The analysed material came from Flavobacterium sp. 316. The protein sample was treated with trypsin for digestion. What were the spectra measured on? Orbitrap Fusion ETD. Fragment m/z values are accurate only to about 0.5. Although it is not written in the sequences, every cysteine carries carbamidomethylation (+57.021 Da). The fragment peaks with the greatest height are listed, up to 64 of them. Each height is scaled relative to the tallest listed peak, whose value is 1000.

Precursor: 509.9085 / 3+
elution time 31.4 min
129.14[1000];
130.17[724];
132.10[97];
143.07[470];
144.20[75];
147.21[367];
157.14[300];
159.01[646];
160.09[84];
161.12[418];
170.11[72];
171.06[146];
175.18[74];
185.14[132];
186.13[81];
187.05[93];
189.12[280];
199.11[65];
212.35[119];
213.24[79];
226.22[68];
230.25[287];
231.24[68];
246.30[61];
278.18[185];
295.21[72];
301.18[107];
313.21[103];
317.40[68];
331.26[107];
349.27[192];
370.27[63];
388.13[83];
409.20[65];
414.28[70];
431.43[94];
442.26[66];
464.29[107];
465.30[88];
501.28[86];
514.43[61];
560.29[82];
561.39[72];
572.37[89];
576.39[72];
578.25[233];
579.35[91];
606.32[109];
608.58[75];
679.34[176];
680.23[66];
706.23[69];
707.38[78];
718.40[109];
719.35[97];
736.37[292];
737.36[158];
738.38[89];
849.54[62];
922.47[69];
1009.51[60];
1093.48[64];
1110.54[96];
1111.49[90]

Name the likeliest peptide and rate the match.
STTKTSWGTNDAMK
How sure: 99%
Next best: -

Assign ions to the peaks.
147.21 y1; 278.18 y2; 349.27 y3; 175.18 y3++; 464.29 y4; 578.25 y5; 679.34 y6; 736.37 y7; 922.47 y8; 1009.51 y9; 1110.54 y10; 189.12 b2; 606.32 b6; 849.54 b8; 129.14 y1-H2O; 331.26 y3-H2O; 560.29 y5-H2O; 718.40 y7-H2O; 1093.48 y10-NH3; 171.06 b2-H2O; 501.28 b5-H2O; 161.12 a2; 159.01 imm W; 579.35 y5 13C; 680.23 y6 13C; 737.36 y7 13C